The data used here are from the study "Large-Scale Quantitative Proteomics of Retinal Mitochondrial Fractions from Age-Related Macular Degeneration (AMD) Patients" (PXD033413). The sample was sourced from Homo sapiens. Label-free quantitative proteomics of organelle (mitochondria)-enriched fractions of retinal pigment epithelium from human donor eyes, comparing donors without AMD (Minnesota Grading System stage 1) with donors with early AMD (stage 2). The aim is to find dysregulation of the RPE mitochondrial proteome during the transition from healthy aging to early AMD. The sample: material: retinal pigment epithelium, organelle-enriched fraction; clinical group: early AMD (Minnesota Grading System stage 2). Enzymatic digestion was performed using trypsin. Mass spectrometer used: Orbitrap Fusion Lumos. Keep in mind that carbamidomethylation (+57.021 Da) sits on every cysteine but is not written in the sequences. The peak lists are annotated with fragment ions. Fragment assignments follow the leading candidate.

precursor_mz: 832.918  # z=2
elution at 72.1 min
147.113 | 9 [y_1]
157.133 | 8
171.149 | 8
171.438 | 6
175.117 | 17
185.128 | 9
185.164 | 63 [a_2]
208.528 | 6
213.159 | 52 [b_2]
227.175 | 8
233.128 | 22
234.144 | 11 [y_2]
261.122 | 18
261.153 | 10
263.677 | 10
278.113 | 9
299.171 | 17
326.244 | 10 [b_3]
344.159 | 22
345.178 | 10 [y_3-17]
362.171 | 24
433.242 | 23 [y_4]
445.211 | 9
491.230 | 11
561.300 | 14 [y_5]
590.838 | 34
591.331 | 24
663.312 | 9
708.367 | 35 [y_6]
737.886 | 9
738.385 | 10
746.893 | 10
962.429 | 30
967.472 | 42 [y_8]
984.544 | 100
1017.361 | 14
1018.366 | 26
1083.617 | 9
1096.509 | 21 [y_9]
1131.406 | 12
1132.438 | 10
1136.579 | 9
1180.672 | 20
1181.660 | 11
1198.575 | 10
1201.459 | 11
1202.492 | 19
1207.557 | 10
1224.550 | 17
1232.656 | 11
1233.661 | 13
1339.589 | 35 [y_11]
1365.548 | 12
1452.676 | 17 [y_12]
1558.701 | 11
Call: VLLDQECVFQAQSK - confident, 99%
Elemental formula: C72H117N19O24S | Matched intensity: 34% | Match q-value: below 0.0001 | Order taken from the database: V1-L2, D4-Q5, C7-V8, A11-Q12